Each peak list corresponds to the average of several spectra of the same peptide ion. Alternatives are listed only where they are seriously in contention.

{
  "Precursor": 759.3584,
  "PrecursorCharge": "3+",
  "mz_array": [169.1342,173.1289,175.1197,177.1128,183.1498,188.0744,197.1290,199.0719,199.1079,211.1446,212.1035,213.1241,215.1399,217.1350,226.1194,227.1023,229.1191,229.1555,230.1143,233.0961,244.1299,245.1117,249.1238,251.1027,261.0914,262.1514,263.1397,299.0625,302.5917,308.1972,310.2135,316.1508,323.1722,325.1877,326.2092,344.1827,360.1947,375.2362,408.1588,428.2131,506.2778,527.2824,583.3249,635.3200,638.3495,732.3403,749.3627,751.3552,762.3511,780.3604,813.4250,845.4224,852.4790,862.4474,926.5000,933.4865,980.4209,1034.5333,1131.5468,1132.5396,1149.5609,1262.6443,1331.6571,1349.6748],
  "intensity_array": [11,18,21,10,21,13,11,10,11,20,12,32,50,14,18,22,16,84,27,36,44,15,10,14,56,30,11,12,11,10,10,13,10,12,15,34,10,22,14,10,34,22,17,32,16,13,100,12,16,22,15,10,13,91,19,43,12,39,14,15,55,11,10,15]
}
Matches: {"MEFTTGLM(+15.99)SLDTALNEMLSR": "99%"}
PTMs: oxidation on M8
Chemical formula: C95H158N24O34S3
Calculated mass: 2275.0534 Da
Bond coverage: 15 of 19
Protein match: Molybdopterin molybdenumtransferase (moeA, P12281)
Position in protein: 1-20
Taxon: Escherichia coli
Ion assignments:
y6 749.3627
y7 862.4474
b2 261.0914
y10 1149.5609
y8 933.4865
y9 1034.5333
a2 233.0961
y4 506.2778
y5 635.3200
y2 262.1514
b7 780.3604
y3 375.2362
y1 175.1197
b7-18 762.3511
LD internal 229.1191
y12 1349.6748
y10-17 1132.5396
b3 408.1588
y10-18 1131.5468
SLD internal 316.1508
y6-17 732.3403
y11 1262.6443
ALNE internal 428.2131
FT internal 249.1238
y7-17 845.4224
y12-18 1331.6571

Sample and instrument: Species: Escherichia coli. Fragmented using HCD.